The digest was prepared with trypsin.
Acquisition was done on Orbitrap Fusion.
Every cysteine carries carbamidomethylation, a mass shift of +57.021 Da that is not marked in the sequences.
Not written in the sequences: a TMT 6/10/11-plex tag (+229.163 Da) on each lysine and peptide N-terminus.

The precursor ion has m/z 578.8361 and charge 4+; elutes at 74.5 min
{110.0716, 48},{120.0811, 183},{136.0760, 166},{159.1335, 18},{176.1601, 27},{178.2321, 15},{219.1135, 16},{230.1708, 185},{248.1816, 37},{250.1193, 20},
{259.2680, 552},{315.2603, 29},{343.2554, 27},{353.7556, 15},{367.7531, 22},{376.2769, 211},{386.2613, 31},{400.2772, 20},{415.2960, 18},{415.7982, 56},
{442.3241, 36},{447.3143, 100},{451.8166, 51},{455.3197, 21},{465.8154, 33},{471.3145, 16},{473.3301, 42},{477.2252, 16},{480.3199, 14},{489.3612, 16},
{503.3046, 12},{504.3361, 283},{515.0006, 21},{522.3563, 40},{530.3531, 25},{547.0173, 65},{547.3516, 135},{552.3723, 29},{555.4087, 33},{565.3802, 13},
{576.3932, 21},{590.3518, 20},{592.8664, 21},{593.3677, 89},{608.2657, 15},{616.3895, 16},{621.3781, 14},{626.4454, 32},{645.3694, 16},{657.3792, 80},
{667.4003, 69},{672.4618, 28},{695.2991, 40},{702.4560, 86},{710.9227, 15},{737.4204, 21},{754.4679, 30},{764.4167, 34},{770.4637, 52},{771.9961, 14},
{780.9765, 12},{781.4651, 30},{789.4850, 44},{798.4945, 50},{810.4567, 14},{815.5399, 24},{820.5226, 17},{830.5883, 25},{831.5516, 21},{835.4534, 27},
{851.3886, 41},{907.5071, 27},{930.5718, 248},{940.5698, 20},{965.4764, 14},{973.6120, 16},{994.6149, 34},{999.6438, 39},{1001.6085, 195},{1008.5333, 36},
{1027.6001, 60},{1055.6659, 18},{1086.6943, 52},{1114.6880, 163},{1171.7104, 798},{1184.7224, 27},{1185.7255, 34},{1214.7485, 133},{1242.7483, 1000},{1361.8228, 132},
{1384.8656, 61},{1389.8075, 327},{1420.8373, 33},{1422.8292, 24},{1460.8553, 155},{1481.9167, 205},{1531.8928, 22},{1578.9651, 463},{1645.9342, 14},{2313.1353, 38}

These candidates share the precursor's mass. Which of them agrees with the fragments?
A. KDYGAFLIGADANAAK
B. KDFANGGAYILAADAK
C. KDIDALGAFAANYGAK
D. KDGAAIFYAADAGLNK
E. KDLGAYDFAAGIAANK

C, sequence KDIDALGAFAANYGAK.

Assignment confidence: secure, 99%
Explained peaks: 376.2769 y1; 447.3143 y2; 504.3361 y3; 667.4003 y4; 702.4560 b2; 815.5399 b3; 930.5718 b4; 1001.6085 b5; 1114.6880 b6; 1171.7104 b7; 1242.7483 b8; 1389.8075 b9; 1460.8553 b10; 1531.8928 b11; 1645.9342 b12; 764.4167 y5-NH3; 835.4534 y6-NH3; 973.6120 a5; 1086.6943 a6; 1214.7485 a8; 1361.8228 a9; 219.1135 int. AF; 120.0811 immonium F; 136.0760 immonium Y; 230.1708 tag ion